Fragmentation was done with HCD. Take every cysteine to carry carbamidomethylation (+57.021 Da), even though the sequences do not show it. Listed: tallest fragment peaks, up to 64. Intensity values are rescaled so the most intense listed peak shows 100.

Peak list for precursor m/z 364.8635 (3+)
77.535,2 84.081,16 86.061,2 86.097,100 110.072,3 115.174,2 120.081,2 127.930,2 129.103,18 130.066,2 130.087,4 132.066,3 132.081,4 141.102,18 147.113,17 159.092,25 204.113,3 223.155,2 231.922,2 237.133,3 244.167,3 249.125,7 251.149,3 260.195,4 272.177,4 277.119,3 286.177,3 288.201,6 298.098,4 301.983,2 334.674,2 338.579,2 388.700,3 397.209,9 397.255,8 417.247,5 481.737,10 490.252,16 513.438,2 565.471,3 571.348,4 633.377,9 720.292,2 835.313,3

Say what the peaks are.
m/z 147.113: y1
m/z 260.195: y2
m/z 397.255: y3
m/z 633.377: y5
m/z 397.209: y6^2
m/z 490.252: y7^2
m/z 129.103: y1-18
m/z 130.087: y1-17
m/z 388.700: y6-17^2
m/z 481.737: y7-17^2
m/z 272.177: a2
m/z 223.155: internal HL-28
m/z 237.133: internal HV
m/z 251.149: internal HL
m/z 298.098: internal CH
m/z 84.081: imm. K-17
m/z 86.097: imm. L/I
m/z 110.072: imm. H
m/z 159.092: imm. W

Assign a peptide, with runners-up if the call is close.
LWCHVHLK (0.99)

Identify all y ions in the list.
y1, y2, y3, y5, y6 and y7.

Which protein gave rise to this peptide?
Tyrosine-protein kinase BAZ1B (BAZ1B, Q9UIG0), residues 336 to 343.